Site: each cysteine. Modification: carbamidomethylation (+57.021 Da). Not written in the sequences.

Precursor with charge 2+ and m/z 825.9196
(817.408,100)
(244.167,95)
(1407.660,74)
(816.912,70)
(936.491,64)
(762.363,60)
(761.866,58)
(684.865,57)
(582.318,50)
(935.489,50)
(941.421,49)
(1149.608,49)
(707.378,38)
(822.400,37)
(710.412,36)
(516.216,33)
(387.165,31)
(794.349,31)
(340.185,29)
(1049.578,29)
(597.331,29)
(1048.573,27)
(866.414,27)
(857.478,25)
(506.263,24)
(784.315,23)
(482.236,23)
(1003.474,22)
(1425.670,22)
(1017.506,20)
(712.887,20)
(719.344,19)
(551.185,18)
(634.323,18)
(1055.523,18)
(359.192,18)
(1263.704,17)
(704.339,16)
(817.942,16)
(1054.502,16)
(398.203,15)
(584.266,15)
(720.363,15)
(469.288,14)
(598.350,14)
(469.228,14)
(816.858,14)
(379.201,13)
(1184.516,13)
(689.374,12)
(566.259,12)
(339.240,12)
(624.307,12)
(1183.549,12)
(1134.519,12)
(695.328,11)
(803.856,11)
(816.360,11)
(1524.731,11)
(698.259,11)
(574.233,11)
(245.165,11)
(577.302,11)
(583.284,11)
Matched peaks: 244.167 [y2]; 359.192 [y3]; 506.263 [y4]; 634.323 [y5]; 794.349 [y6]; 941.421 [y7]; 1054.502 [y8]; 1183.549 [y9]; 1425.670 [y11]; 761.866 [y12^2+]; 339.240 [b3]; 597.331 [b5]; 710.412 [b6]; 857.478 [b7]; 1017.506 [b8]; 1407.660 [b11]; 704.339 [b11^2+]; 695.328 [b11-H2O^2+]; 816.912 [precursor-H2O^2+]; 817.408 [precursor-NH3^2+]; 340.185 [int. PLE]; 469.228 [int. PLEE]; 582.318 [int. PLEEL]; 762.363 [y12^2+ isotope]
Best match: KPLEELFCQFDPK
Chance of being right: 0.50
Alternatives: KPLEEIFCQFDPK (0.50)
Observed mass: 1649.825 Da
Likely interfering peptide: ANNSLTIIDTGIGMTK, 2+, precursor 824.94. Ions: 379.201 [y3]; 387.165 [b4]; 707.378 [y7]; 822.400 [y8]; 935.489 [y9]; 1048.573 [y10]

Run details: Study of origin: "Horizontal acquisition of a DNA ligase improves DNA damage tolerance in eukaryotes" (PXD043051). The specimen is from Adineta vaga. Sample conditions: material: whole animal soluble protein extract. Digest: trypsin. What were the spectra measured on? timsTOF Pro.